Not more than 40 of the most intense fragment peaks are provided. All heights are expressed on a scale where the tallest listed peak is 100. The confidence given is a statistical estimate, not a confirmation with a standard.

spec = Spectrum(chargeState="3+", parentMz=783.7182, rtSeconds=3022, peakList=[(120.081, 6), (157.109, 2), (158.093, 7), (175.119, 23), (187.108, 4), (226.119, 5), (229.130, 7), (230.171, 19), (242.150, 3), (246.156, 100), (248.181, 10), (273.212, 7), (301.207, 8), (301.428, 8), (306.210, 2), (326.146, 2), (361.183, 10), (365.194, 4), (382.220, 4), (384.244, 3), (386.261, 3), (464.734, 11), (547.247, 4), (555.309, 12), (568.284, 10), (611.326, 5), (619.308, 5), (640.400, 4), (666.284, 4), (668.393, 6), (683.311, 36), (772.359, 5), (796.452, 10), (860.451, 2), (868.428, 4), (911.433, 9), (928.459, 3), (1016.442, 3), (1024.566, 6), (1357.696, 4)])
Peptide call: [TMT6plex]-AM[Oxidation]GNLQIDFADPQRADDAR (0.90)
Molecular formula: C95[13C]4H158N29[15N]O34S
Calculated mass: 2348.1382 Da
Precursor mass error: -2.3 ppm
Share of listed intensity explained: 85%
Cleavages seen: 8 of 18
Protein: Guanine nucleotide-binding protein G(i) subunit alpha-2 (Gnai2, P08752)
Location: 87-105
Taxon: Mus musculus
Observed mass: 2348.133 Da
Residues whose order the peaks leave open: M2-N4, L5-Q6, I7-D11, P12-R14, A15-D16
Annotation: 120.081 (imm F), 157.109 (y1-H2O+), 158.093 (y1-NH3+), 175.119 (y1+), 226.119 (int PQ), 229.130 (y2-NH3+), 230.171 (intact tag), 242.150 (int LQ), 246.156 (y2+), 273.212 (a1+), 301.207 (b1+), 361.183 (y3+), 382.220 (int PQR), 384.244 (b2-CH4SO+), 464.734 (y8++), 547.247 (y5+), 555.309 (b4-CH4SO+), 568.284 (int PQRAD), 619.308 (b4+), 668.393 (b5-CH4SO+), 683.311 (int PQRADD), 796.452 (b6-CH4SO+), 860.451 (b6+), 911.433 (y8-NH3+), 928.459 (y8+), 1024.566 (b8-CH4SO+), 1357.696 (b11-CH4SO+)

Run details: The sample under study is from Mus musculus. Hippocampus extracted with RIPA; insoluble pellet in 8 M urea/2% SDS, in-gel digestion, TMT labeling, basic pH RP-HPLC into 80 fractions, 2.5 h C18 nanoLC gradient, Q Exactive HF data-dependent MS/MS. Sample conditions: run type: fraction series; material: hippocampus; time: 12 months of age; extract: RIPA-insoluble fraction (8 M urea, 2% SDS); tmt mix: wild type and N40K transgenic; fraction: 35. Digested with trypsin. Instrument used: Q Exactive HF. Fragmentation used: HCD.